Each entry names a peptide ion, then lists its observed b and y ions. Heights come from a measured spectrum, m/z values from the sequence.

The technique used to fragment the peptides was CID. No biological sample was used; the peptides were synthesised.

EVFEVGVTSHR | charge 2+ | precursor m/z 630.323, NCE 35
229.118	5	b2
300.167	1	y5^2+
312.178	20	y2
376.187	12	b3
378.212	5	y7^2+
399.210	13	y3
442.733	3	y8^2+
500.258	40	y4
505.229	16	b4
516.267	41	y9^2+
543.267	1	b10^2+
565.801	5	y10^2+
599.326	14	y5
604.298	10	b5
656.347	100	y6
661.319	5	b6
755.416	40	y7
760.388	5	b7
861.435	2	b8
884.458	16	y8
948.467	1	b9
1031.527	15	y9
1085.526	2	b10
1130.595	1	y10

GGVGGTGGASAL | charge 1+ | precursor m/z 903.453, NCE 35
271.140	1	b4
290.171	1	y3
328.162	1	b5
361.208	1	y4
418.230	3	y5
429.209	3	b6
475.251	22	y6
486.231	3	b7
543.252	6	b8
576.299	16	y7
614.289	14	b9
633.320	18	y8
690.342	53	y9
701.321	32	b10
772.358	100	b11
789.410	20	y10
846.432	2	y11

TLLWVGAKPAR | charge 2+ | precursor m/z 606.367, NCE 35
175.119	1	y1
215.139	14	b2
246.156	1	y2
300.185	9	y6^2+
328.223	15	b3
343.209	22	y3
349.719	7	y7^2+
435.266	1	b8^2+
442.759	38	y8^2+
471.304	13	y4
499.301	72	y9^2+
514.302	21	b4
519.311	1	b10^2+
542.341	14	y5
555.843	6	y10^2+
599.362	100	y6
613.371	5	b5
670.392	3	b6
698.431	68	y7
741.429	5	b7
869.524	2	b8
884.510	34	y8
966.577	1	b9
997.594	12	y9
1037.614	2	b10

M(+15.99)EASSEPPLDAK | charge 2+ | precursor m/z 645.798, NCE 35
218.150	8	y2
277.085	34	b2
320.687	1	y6^2+
333.177	10	y3
348.122	48	b3
385.208	1	y7^2+
428.724	1	y8^2+
435.154	22	b4
446.261	3	y4
472.240	2	y9^2+
507.759	1	y10^2+
522.186	6	b5
543.314	13	y5
572.280	2	y11^2+
640.366	55	y6
651.229	3	b6
748.282	4	b7
769.409	28	y7
845.335	1	b8
856.441	56	y8
943.473	100	y9
958.419	12	b9
1014.510	62	y10
1073.446	17	b10
1143.553	2	y11
1144.483	8	b11

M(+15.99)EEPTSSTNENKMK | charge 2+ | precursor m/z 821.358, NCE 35
277.085	12	b2
278.153	3	y2
406.128	38	b3
406.248	38	y3
476.232	2	y8^2+
503.181	2	b4
520.291	3	y4
570.272	3	y10^2+
604.228	6	b5
649.334	7	y5
683.319	32	y12^2+
691.260	4	b6
747.841	4	y13^2+
763.377	9	y6
864.424	23	y7
951.456	16	y8
993.383	1	b9
1038.488	25	y9
1139.536	5	y10
1236.469	100	b11
1236.589	100	y11
1364.563	1	b12
1365.631	3	y12
1494.674	1	y13

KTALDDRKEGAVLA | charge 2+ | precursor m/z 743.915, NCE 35
230.150	1	b2
301.187	1	b3
302.207	1	y3
344.205	1	y7^2+
373.245	1	y4
414.271	2	b4
422.256	1	y8^2+
430.266	1	y5
464.764	1	b8^2+
479.769	1	y9^2+
529.285	10	b9^2+
529.298	10	b5
537.283	1	y10^2+
557.796	1	b10^2+
559.309	1	y6
593.315	10	b11^2+
593.825	10	y11^2+
629.344	8	y12^2+
642.849	65	b12^2+
644.325	23	b6
679.867	20	y13^2+
687.404	2	y7
699.391	100	b13^2+
800.426	2	b7
843.505	15	y8
928.521	4	b8
958.532	13	y9
1057.564	6	b9
1073.559	4	y10
1114.585	1	b10
1185.622	1	b11
1186.643	3	y11
1257.680	3	y12
1284.691	1	b12
1358.727	1	y13
1397.775	1	b13

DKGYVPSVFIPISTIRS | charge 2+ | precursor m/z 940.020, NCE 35
262.151	1	y2
301.151	1	b3
375.235	1	y3
423.721	1	b8^2+
464.214	2	b4
476.283	4	y4
497.256	1	b9^2+
517.306	1	y9^2+
553.798	1	b10^2+
563.282	21	b5
563.315	21	y5
602.324	1	b11^2+
658.866	2	b12^2+
658.882	2	y12^2+
660.335	1	b6
676.399	1	y6
702.382	1	b13^2+
708.417	1	y13^2+
747.367	1	b7
752.906	1	b14^2+
773.452	29	y7
809.448	1	b15^2+
818.459	1	y15^2+
846.436	6	b8
882.506	9	y16^2+
886.536	6	y8
887.499	6	b16^2+
993.504	2	b9
1033.604	15	y9
1106.588	15	b10
1132.672	2	y10
1203.641	1	b11
1219.704	2	y11
1316.725	100	b12
1316.757	100	y12
1403.757	1	b13
1415.826	9	y13
1504.805	1	b14
1578.889	1	y14
1617.889	1	b15
1635.911	3	y15

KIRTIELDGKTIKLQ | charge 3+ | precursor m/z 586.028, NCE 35
242.186	2	b2
250.171	1	b4^2+
260.160	10	y2
301.697	1	y5^2+
306.713	2	b5^2+
365.745	7	y6^2+
371.235	4	b6^2+
388.255	19	y3
394.255	65	y7^2+
398.287	2	b3
427.777	10	b7^2+
451.769	11	y8^2+
485.290	30	b8^2+
499.335	22	b4
501.340	22	y4
508.311	29	y9^2+
572.832	12	y10^2+
577.848	39	b10^2+
602.387	42	y5
612.419	7	b5
628.372	21	b11^2+
629.374	5	y11^2+
684.914	10	b12^2+
730.482	3	y6
741.462	37	b6
757.949	10	y13^2+
787.504	19	y7
805.504	100	b14^2+
814.491	17	y14^2+
854.546	15	b7
902.531	10	y8
969.573	55	b8
1015.615	1	y9
1026.594	12	b9
1154.689	2	b10

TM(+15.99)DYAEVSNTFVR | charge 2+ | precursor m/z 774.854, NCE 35
249.090	4	b2
274.187	3	y2
362.193	1	y6^2+
364.117	12	b3
411.727	1	y7^2+
421.256	12	y3
476.248	1	y8^2+
522.303	20	y4
527.181	15	b4
593.299	1	y10^2+
598.218	16	b5
636.346	42	y5
650.812	2	y11^2+
723.378	100	y6
724.330	17	y12^2+
727.260	27	b6
822.447	72	y7
826.329	33	b7
913.361	17	b8
951.489	56	y8
1022.527	57	y9
1027.404	8	b9
1128.451	8	b10
1185.590	14	y10
1275.520	3	b11
1300.617	39	y11
1374.588	7	b12

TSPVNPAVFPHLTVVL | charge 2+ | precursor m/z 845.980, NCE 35
286.140	1	b3
330.239	1	y3
385.208	2	b4
431.286	1	y4
463.279	1	y8^2+
499.251	8	b5
544.370	1	y5
548.332	1	y10^2+
574.298	1	b11^2+
596.304	2	b6
630.840	1	b12^2+
653.880	2	y12^2+
667.341	3	b7
681.364	9	b13^2+
681.429	9	y6
703.414	1	y13^2+
730.898	29	b14^2+
751.940	100	y14^2+
766.409	37	b8
778.482	21	y7
780.433	34	b15^2+
795.456	3	y15^2+
913.478	8	b9
925.551	70	y8
1010.531	1	b10
1024.619	7	y9
1095.656	3	y10
1147.589	1	b11
1192.709	62	y11
1260.674	2	b12
1306.752	15	y12
1361.721	2	b13
1405.820	1	y13
1460.790	3	b14
1502.873	1	y14
1559.858	1	b15

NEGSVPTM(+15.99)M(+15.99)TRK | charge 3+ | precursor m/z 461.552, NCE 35
147.113	1	y1
244.093	10	b2
276.152	1	y4^2+
301.114	1	b3
303.214	1	y2
349.670	1	y5^2+
388.146	1	b4
400.194	1	y6^2+
448.720	17	y7^2+
487.215	1	b5
498.254	6	y8^2+
541.770	3	y9^2+
551.297	1	y4
570.281	100	y10^2+
584.267	1	b6
618.771	1	b11^2+
634.802	4	y11^2+
685.315	1	b7
698.332	1	y5
799.380	1	y6
832.351	1	b8
896.433	1	y7

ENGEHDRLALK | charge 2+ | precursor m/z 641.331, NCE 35
244.093	2	b2
260.197	11	y2
284.112	1	b5^2+
301.114	2	b3
331.234	6	y3
341.625	4	b6^2+
358.227	3	y6^2+
419.676	3	b7^2+
426.756	13	y7^2+
430.157	3	b4
444.318	6	y4
476.218	6	b8^2+
491.277	5	y8^2+
511.736	54	b9^2+
519.788	30	y9^2+
567.216	12	b5
568.278	100	b10^2+
576.810	88	y10^2+
600.419	53	y5
682.243	23	b6
715.446	11	y6
838.344	5	b7
852.505	22	y7
951.428	12	b8
981.548	3	y8
1022.465	29	b9
1038.569	4	y9
1135.549	35	b10
1152.612	1	y10

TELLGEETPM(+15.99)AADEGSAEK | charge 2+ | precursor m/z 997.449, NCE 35
344.182	6	b3
347.193	1	y3
434.225	1	y4
439.199	2	y9^2+
457.266	5	b4
491.246	5	y5
514.287	2	b5
561.243	1	y11^2+
611.766	1	y12^2+
620.289	8	y6
643.330	8	b6
735.316	17	y7
769.320	3	y15^2+
772.372	11	b7
806.353	10	y8
825.862	12	y16^2+
873.420	33	b8
877.390	7	y9
882.404	21	y17^2+
970.473	1	b9
1024.425	2	y10
1117.508	4	b10
1121.478	100	y11
1188.545	4	b11
1222.526	42	y12
1259.582	9	b12
1351.568	19	y13
1374.609	4	b13
1480.611	8	y14
1503.652	4	b14
1537.632	26	y15
1560.673	2	b15
1647.705	1	b16
1650.716	2	y16
1718.743	2	b17
1763.800	1	y17
1847.785	3	b18